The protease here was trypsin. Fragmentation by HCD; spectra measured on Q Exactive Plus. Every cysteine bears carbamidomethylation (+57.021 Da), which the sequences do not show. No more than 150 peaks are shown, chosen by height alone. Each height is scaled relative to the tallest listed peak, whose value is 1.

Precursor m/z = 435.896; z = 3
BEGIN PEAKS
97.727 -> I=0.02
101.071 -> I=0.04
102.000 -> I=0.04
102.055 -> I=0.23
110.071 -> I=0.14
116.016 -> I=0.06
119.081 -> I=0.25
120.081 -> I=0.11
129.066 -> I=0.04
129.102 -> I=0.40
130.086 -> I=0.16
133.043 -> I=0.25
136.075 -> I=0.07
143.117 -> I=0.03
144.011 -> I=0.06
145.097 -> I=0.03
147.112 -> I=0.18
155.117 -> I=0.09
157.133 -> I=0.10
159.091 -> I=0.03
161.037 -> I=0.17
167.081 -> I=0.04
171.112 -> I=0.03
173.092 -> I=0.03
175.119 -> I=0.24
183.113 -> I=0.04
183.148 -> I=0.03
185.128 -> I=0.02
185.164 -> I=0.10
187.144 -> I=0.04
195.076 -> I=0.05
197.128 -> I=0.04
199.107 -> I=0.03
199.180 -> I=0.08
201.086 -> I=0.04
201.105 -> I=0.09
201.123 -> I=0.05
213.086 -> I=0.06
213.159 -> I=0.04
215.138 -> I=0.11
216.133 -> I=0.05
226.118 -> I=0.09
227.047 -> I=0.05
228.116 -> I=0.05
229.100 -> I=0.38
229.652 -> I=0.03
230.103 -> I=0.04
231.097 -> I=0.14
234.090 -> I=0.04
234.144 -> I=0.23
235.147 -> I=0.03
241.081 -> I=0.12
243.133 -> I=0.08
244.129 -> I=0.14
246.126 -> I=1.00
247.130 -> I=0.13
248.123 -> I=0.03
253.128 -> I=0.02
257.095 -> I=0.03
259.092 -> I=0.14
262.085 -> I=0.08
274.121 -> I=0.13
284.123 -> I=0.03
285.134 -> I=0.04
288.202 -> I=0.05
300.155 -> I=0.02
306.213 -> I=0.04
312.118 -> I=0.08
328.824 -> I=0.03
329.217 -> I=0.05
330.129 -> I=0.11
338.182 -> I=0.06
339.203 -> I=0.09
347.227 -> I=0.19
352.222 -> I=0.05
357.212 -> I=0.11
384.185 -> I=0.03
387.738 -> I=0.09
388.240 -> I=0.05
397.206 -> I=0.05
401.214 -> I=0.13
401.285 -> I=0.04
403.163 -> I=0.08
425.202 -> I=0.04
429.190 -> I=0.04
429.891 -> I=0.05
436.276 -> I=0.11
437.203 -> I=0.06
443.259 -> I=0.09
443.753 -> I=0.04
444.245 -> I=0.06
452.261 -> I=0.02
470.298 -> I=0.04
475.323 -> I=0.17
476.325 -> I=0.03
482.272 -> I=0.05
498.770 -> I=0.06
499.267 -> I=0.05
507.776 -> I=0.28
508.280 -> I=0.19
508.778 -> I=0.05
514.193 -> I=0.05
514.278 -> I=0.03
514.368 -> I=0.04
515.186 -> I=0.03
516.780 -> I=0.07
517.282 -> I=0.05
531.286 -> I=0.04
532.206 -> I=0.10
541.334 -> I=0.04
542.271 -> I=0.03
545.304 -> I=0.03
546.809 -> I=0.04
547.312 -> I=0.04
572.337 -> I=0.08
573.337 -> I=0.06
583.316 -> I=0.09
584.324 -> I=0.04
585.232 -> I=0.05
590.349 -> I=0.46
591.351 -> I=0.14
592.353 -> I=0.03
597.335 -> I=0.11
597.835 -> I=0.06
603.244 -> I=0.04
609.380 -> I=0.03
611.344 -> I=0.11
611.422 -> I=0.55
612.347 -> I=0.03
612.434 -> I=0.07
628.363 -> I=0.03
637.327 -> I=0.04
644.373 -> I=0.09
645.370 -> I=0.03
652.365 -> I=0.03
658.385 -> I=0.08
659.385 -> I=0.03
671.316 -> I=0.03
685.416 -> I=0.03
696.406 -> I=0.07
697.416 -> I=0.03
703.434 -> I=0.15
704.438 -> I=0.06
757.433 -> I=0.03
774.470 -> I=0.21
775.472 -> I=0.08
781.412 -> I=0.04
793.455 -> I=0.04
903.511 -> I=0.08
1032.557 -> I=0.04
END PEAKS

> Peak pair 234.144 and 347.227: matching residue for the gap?
The interval measures 113.083 and matches leucine or isoleucine (L/I), residue mass 113.084.

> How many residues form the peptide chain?
It contains 11 residues.

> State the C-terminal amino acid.
Lysine (K).

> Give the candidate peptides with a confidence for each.
CIEEAIDKLSK
Estimated probability: 99%

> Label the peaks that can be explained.
mz,ion
147.112,y1+
234.144,y2+
347.227,y3+
475.323,y4+
590.349,y5+
703.434,y6+
352.222,y6++
774.470,y7+
387.738,y7++
903.511,y8+
452.261,y8++
1032.557,y9+
516.780,y9++
274.121,b2+
403.163,b3+
532.206,b4+
603.244,b5+
129.102,y1-H2O+
130.086,y1-NH3+
216.133,y2-H2O+
329.217,y3-H2O+
229.652,y4-NH3++
572.337,y5-H2O+
685.416,y6-H2O+
443.259,y8-H2O++
507.776,y9-H2O++
514.193,b4-H2O+
585.232,b5-H2O+
133.043,a1+
246.126,a2+
429.891,prec-H2O+++
300.155,int AID
312.118,int EEA-H2O
330.129,int EEA
357.212,int IDK
444.245,int DKLS
470.298,int IDKL
102.055,imm. E
235.147,y2+ isotope
247.130,a2+ isotope
388.240,y7++ isotope
476.325,y4+ isotope
508.280,y9-H2O++ isotope
508.778,y9-H2O++ 2nd isotope
517.282,y9++ isotope
573.337,y5-H2O+ isotope
591.351,y5+ isotope
592.353,y5+ 2nd isotope
704.438,y6+ isotope
775.472,y7+ isotope

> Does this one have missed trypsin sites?
1, C-terminal to K8.

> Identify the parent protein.
Glutamine synthetase (Glul, P15105), residues 269 to 279; the same sequence is also encoded elsewhere (other genes: 1).

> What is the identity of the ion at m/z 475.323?
m/z 475.323, ion y4+, the last 4 residues (KLSK), charge 1+.

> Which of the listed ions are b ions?
b2, b3, b4 and b5.